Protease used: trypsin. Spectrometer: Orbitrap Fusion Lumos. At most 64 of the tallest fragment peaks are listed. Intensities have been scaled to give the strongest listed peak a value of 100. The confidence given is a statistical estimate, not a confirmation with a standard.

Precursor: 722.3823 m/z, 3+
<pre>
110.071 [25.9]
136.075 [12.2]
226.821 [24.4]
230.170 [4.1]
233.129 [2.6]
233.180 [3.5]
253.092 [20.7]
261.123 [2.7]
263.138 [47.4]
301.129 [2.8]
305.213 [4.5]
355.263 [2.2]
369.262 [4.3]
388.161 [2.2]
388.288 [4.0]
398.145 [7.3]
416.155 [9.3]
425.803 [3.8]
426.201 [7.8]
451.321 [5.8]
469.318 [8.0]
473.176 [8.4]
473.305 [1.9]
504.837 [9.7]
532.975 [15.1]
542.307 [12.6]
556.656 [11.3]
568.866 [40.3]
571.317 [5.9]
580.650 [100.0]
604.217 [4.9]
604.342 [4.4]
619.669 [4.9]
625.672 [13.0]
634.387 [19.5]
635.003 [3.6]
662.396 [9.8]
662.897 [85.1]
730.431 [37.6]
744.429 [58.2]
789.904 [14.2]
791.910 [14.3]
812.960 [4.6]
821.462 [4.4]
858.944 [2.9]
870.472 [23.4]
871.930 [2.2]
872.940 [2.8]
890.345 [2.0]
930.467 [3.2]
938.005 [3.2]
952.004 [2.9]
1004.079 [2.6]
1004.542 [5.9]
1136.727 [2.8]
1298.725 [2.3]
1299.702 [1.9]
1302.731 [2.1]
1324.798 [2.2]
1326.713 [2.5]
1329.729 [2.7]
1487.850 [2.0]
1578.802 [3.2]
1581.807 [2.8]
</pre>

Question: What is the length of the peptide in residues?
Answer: The peptide is 13 residues long.

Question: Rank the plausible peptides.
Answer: (+304.21)-K(+304.21)ISAQMGYHDYPF
Assignment confidence: secure, 99%

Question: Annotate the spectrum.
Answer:
y2 +PF: 263.138
y3 +Y: 426.201
b1²⁺ +(+304.21)-K(+304.21): 369.262
b2²⁺ +I: 425.803
b3²⁺ +S: 469.318
b4²⁺ +A: 504.837
b5 +Q: 1136.727
b5²⁺: 568.866
b6²⁺ +M: 634.387
b7 +G: 1324.798
b7²⁺: 662.897
b8 +Y: 1487.850
b8²⁺: 744.429
b9²⁺ +H: 812.960
b10²⁺ +D: 870.472
b11²⁺ +Y: 952.004
internal-YP-CO: 233.129
internal-HD: 253.092
internal-YP: 261.123
internal-YH: 301.129
internal-AQMG: 388.161
internal-YHD: 416.155
internal-GYHD: 473.176
H immonium: 110.071
Y immonium: 136.075
tag ion: 305.213